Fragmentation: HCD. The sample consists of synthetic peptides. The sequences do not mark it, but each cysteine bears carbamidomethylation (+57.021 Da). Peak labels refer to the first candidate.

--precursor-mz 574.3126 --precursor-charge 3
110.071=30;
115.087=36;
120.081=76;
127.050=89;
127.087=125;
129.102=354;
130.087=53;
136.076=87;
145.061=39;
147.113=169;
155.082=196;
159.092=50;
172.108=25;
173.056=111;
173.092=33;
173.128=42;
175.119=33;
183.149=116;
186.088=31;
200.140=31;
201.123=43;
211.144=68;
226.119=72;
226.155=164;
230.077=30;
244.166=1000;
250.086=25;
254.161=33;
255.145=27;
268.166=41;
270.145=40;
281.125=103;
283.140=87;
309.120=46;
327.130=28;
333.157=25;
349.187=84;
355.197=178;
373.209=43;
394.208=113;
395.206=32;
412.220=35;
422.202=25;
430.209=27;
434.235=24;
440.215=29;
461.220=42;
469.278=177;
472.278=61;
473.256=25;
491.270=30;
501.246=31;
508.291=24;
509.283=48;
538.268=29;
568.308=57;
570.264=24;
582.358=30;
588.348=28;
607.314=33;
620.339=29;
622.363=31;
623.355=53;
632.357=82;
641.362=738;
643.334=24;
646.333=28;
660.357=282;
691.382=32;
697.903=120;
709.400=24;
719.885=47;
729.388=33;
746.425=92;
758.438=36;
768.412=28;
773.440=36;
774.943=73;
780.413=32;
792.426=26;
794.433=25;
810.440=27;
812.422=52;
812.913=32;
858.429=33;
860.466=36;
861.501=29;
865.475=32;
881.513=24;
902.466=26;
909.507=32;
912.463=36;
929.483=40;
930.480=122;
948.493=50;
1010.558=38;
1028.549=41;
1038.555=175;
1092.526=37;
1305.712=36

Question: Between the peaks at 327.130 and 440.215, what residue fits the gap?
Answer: The step is 113.085; leucine or isoleucine (L/I) has residue mass 113.084 and matches it.

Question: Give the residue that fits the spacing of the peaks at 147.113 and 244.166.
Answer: Taking the difference yields 97.053, in agreement with proline (P), residue mass 97.053.

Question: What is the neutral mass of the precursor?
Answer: It comes to 1719.916 Da, via (m/z − 1.00728) × 3.

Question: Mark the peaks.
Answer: y1 +K 147.11, y2 +P 244.17, y3 +E 373.21, y4 +V 472.28, y6 +ST 660.36, y7 +I 773.44, y8 +S 860.47, y12²⁺ 641.36, y13²⁺ +L 697.90, y14²⁺ +P 746.43, y15²⁺ +G 774.94, b2 +GD 173.06, b3 +G 230.08, b4 +P 327.13, b5 +L 440.22, b10 948.49, y1-H2O 129.10, y1-NH3 130.09, y2-H2O 226.16, y3-H2O 355.20, y6-NH3 643.33, y10-H2O 1010.56, y12-H2O²⁺ 632.36, b4-H2O 309.12, b5-H2O 422.20, b10-H2O 930.48, a2 145.06, a5 412.22, precursor-H2O³⁺ 568.31, internal GP-CO 127.09, internal GP 155.08, internal SI-CO 173.13, internal PL-CO 183.15, internal SI 201.12, internal PL 211.14, internal PR 254.16, internal GPL 268.17, internal PRAPS 509.28, internal PRAPSI 622.36

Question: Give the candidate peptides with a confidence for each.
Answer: GDGPLPRAPSISTVEPK (confidence 99%)

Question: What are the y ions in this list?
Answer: y1, y2, y3, y4, y6, y7, y8, y12, y13, y14 and y15.